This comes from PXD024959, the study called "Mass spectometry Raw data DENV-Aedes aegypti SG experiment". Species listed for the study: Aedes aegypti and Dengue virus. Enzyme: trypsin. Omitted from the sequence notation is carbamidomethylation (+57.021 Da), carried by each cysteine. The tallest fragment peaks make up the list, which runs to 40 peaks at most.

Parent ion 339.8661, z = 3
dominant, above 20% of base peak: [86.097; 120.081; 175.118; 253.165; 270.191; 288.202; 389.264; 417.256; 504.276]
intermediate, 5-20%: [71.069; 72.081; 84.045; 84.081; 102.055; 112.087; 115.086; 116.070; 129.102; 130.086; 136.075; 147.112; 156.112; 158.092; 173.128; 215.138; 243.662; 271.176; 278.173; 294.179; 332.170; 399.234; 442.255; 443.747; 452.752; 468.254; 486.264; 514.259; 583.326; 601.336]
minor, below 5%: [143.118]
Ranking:
1. LRFPSELR (prob. 99%)
Elemental formula: C46H76N14O12
Calculated mass: 1016.5767 Da
Bonds covered: 6 of 7
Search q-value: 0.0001
Precursor neutral mass: 1016.576 Da
Stretches of unproven order: S5-E6
Fragment ions:
m/z 86.097: immonium L/I
m/z 417.256: b(3)
m/z 288.202: y(2)
m/z 270.191: b(2)
m/z 253.165: b(2)-NH3
m/z 175.118: y(1)
m/z 120.081: immonium F
m/z 504.276: y(4)
m/z 389.264: a(3)
m/z 399.234: y(3)-H2O
m/z 102.055: immonium E
m/z 443.747: y(7)-H2O++
m/z 158.092: y(1)-NH3
m/z 84.045: immonium E-H2O
m/z 486.264: y(4)-H2O
m/z 452.752: y(7)++
m/z 271.176: y(2)-NH3
m/z 112.087: immonium R-NH3